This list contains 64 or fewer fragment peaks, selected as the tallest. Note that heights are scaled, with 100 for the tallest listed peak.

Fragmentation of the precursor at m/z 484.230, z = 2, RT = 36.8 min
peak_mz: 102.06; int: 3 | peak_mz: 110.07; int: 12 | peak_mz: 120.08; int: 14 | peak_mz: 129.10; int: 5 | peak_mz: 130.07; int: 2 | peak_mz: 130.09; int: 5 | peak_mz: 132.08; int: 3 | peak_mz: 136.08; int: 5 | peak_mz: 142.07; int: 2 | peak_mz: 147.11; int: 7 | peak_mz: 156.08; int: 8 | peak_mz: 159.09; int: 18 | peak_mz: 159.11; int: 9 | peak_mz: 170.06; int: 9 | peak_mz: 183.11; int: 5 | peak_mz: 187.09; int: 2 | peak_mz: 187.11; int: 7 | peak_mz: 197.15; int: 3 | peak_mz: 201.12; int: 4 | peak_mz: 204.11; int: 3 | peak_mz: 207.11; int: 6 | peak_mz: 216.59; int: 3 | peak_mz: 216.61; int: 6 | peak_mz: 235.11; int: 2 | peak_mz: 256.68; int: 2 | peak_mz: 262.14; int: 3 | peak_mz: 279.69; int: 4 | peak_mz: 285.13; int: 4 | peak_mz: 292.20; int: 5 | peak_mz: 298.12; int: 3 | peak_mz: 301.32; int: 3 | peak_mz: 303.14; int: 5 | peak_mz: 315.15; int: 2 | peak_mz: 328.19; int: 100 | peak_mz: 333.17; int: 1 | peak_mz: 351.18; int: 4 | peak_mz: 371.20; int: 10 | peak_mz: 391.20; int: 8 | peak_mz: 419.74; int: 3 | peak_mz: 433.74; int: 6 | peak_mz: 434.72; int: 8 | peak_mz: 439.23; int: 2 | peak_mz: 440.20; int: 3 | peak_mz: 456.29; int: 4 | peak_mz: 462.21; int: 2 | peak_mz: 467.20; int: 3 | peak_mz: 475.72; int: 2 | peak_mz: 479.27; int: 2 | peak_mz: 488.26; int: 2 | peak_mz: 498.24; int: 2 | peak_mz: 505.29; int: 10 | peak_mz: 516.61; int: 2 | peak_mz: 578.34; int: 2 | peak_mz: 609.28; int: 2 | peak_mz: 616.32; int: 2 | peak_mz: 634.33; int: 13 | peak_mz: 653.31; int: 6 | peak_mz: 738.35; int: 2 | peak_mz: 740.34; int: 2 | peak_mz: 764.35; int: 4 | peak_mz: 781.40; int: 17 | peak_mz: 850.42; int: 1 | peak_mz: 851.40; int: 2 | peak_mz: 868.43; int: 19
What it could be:
1) WQNVHFH (confidence 0.35)
Peak assignments:
m/z 156.08: y1
m/z 303.14: y2
m/z 440.20: y3
m/z 653.31: y5
m/z 315.15: b2
m/z 285.13: y2-H2O
m/z 764.35: y6-NH3
m/z 298.12: b2-NH3
m/z 475.72: prec-NH3^2
m/z 110.07: imm. H
m/z 120.08: imm. F
m/z 159.09: imm. W

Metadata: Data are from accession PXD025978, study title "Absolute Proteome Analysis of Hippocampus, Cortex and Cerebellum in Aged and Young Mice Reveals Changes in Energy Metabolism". The sample derives from Mus musculus. Experimental condition: strain: C57BL/10J; extract: SDS lysate, MED FASP LysC and trypsin digest. The proteins had been digested by trypsin. Setup: Q Exactive HF, HCD.